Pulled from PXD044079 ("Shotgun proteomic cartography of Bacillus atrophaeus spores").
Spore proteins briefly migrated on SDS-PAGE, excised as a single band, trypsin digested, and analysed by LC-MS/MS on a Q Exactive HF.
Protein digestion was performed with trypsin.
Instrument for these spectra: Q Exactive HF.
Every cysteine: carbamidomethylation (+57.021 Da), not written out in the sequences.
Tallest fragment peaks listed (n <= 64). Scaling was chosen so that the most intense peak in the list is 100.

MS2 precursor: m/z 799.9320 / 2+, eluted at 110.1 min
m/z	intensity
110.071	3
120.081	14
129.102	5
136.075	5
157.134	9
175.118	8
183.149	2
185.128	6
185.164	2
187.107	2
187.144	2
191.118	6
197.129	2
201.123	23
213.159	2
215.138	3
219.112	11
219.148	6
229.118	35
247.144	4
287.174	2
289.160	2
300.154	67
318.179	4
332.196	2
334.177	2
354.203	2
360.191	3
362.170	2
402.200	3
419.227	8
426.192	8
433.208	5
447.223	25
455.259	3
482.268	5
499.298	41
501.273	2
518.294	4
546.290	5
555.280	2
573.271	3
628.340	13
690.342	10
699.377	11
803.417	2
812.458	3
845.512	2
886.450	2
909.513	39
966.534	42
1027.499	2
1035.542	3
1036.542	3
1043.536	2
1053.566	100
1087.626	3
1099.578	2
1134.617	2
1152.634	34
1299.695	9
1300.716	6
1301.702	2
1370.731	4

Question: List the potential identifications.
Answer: {"DIAFVSGPLAEPINR": "99%"}

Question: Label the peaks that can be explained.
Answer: 120.081 is imm. F; 157.134 is internal-IA-CO; 175.118 is y1; 185.128 is internal-IA; 187.107 is internal-VS; 191.118 is internal-AF-CO; 201.123 is a2; 219.112 is internal-AF; 219.148 is internal-FV-CO; 229.118 is b2; 247.144 is internal-FV; 289.160 is y2; 300.154 is b3; 318.179 is internal-AFV; 332.196 is internal-IAF; 334.177 is internal-FVS; 419.227 is a4; 447.223 is b4; 455.259 is y8²⁺; 482.268 is y4-NH3; 499.298 is y4; 518.294 is a5; 546.290 is b5; 628.340 is y5; 690.342 is b7; 699.377 is y6; 812.458 is y7; 909.513 is y8; 966.534 is y9; 1036.542 is y10-NH3; 1053.566 is y10; 1134.617 is y11-H2O; 1152.634 is y11; 1299.695 is y12; 1370.731 is y13

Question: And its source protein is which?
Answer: Catabolite control protein A (BATR1942_12680, A0ABM5M003), residues 180 to 194.

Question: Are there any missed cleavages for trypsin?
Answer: None present.

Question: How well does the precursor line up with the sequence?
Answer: A theoretical m/z of 799.9305 puts the error at +1.9 ppm.

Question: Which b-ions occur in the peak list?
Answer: b2, b3, b4, b5 and b7.